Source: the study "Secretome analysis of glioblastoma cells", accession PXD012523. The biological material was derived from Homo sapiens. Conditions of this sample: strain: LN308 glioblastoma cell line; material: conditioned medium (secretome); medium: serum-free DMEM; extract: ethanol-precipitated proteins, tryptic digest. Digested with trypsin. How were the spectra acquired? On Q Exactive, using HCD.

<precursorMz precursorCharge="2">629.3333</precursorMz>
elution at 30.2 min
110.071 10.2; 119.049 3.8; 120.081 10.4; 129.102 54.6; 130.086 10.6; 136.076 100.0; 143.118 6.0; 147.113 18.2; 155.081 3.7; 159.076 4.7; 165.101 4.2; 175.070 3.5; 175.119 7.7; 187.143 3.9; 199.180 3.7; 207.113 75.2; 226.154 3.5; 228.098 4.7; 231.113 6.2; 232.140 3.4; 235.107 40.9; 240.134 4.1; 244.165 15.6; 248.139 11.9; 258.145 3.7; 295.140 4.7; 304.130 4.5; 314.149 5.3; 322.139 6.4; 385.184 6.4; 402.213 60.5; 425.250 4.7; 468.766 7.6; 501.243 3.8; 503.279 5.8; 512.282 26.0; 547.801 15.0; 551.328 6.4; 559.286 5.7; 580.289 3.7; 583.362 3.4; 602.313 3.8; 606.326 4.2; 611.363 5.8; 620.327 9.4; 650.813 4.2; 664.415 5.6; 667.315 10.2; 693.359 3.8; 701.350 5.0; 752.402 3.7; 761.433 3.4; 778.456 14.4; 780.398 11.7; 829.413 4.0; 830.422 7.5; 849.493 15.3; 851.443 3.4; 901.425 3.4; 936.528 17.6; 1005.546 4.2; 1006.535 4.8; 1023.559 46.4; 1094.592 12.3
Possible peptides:
1. YASSANLH(+57.02)LPK [moderate]
Precursor neutral mass: 1256.652 Da
Interpreted peaks:
147.113: y1
244.165: y2
551.328: y4
664.415: y5
778.456: y6
849.493: y7
425.250: y7^2
936.528: y8
468.766: y8^2
1023.559: y9
512.282: y9^2
1094.592: y10
547.801: y10^2
235.107: b2
322.139: b3
129.102: y1-H2O
130.086: y1-NH3
226.154: y2-H2O
761.433: y6-NH3
1005.546: y9-H2O
1006.535: y9-NH3
503.279: y9-H2O^2
304.130: b3-H2O
207.113: a2
620.327: precursor-H2O^2
159.076: internal AS
175.070: internal SS
110.071: immonium H
136.076: immonium Y